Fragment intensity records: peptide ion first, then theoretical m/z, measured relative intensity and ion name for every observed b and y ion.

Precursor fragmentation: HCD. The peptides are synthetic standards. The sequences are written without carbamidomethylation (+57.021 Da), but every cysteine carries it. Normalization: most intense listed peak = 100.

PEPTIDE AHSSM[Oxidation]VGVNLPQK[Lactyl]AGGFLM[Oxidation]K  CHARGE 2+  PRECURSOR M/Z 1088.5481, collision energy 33
(147.113) 11 <y_1>; (209.103) 100 <b_2>; (294.148) 26 <y_2>;
(296.135) 30 <b_3>; (383.167) 9 <b_4>; (407.232) 14 <y_3>;
(530.203) 28 <b_5>; (554.301) 6 <y_4>; (611.322) 17 <y_5>;
(619.303) 14 <b_12++>; (629.271) 31 <b_6>; (668.344) 26 <y_6>;
(686.293) 11 <b_7>; (739.381) 25 <y_7>; (785.361) 25 <b_8>;
(899.404) 22 <b_9>; (939.497) 11 <y_8>; (1012.488) 50 <b_10>;
(1164.608) 51 <y_10>; (1391.735) 7 <y_12>; (1547.825) 10 <y_14>

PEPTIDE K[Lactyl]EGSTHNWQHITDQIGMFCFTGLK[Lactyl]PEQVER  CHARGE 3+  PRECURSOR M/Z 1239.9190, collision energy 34
(175.119) 51 <y_1>; (304.162) 15 <y_2>; (330.166) 10 <b_2>;
(531.289) 15 <y_4>; (639.286) 27 <b_10++>; (712.326) 17 <b_6>;
(757.384) 100 <y_6>; (803.866) 29 <b_13++>; (826.369) 12 <b_7>;
(867.895) 35 <b_14++>; (952.948) 32 <b_16++>; (957.500) 40 <y_7>;
(1127.605) 60 <y_9>; (1140.507) 26 <b_9>; (1228.653) 36 <y_10>;
(1277.566) 23 <b_10>; (1375.722) 22 <y_11>; (1606.724) 14 <b_13>

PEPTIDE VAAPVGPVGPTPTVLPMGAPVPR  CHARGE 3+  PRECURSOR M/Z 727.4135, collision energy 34
(171.113) 12 <b_2>; (175.119) 8 <y_1>; (242.150) 6 <b_3>;
(272.172) 5 <y_2>; (339.203) 3 <b_4>; (412.726) 15 <y_8++>;
(438.271) 4 <b_5>; (468.293) 16 <y_4>; (495.293) 4 <b_6>;
(539.330) 4 <y_5>; (592.345) 1 <b_7>; (596.352) 26 <y_6>;
(691.414) 8 <b_8>; (727.392) 9 <y_7>; (748.435) 5 <b_9>;
(824.445) 100 <y_8>; (937.529) 13 <y_9>; (946.536) 8 <b_11>;
(1036.597) 3 <y_10>; (1137.645) 2 <y_11>; (1144.636) 4 <b_13>;
(1234.698) 5 <y_12>; (1243.704) 3 <b_14>; (1356.789) 1 <b_15>

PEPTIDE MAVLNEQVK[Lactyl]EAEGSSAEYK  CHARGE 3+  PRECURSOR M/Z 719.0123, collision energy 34
(147.113) 21 <y_1>; (203.085) 56 <b_2>; (302.153) 51 <b_3>;
(310.176) 52 <y_2>; (415.237) 15 <b_4>; (439.219) 17 <y_3>;
(471.214) 14 <y_9++>; (510.256) 16 <y_4>; (529.280) 12 <b_5>;
(597.288) 30 <y_5>; (658.323) 16 <b_6>; (684.320) 33 <y_6>;
(741.341) 100 <y_7>; (786.381) 23 <b_7>; (870.384) 62 <y_8>;
(885.450) 24 <b_8>; (941.421) 83 <y_9>; (1070.464) 58 <y_10>;
(1270.580) 31 <y_11>; (1369.648) 9 <y_12>

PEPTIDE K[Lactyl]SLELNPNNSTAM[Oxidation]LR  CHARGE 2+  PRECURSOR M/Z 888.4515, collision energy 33
(175.119) 10 <y_1>; (288.155) 31 <b_2>; (288.203) 7 <y_2>;
(401.239) 39 <b_3>; (435.238) 2 <y_3>; (506.276) 5 <y_4>;
(510.251) 5 <y_9++>; (530.282) 25 <b_4>; (607.323) 6 <y_5>;
(643.366) 9 <b_5>; (694.355) 8 <y_6>; (757.409) 7 <b_6>;
(808.398) 7 <y_7>; (922.441) 8 <y_8>; (1019.494) 100 <y_9>;
(1133.537) 38 <y_10>; (1246.621) 20 <y_11>; (1375.663) 8 <y_12>;
(1488.748) 2 <y_13>; (1575.780) 2 <y_14>